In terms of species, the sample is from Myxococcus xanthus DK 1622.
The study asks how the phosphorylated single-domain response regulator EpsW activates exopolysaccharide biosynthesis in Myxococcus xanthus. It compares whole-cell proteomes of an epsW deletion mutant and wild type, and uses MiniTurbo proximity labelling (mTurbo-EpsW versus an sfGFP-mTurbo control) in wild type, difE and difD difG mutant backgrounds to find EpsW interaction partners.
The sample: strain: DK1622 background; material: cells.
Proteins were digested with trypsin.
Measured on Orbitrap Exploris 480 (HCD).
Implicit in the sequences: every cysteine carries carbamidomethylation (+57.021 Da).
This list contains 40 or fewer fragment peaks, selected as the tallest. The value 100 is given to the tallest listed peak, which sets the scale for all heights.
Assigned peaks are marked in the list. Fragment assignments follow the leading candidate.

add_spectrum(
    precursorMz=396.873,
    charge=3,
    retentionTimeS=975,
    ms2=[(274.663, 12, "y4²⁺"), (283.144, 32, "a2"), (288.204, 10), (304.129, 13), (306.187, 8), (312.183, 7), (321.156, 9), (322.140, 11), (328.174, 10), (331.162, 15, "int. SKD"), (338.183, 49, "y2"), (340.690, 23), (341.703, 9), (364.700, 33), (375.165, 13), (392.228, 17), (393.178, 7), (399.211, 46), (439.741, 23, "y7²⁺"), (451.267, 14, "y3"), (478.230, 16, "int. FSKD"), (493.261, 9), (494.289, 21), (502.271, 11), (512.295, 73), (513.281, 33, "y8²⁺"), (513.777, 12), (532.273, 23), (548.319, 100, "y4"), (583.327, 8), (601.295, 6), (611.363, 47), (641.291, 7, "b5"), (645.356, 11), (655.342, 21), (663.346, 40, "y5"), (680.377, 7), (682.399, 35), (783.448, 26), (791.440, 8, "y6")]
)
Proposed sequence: YFSKDPIYR
How sure: 0.99
Matched intensity: 40% | Bonds covered: 7 of 8 | Cleavage: one end was not made by the enzyme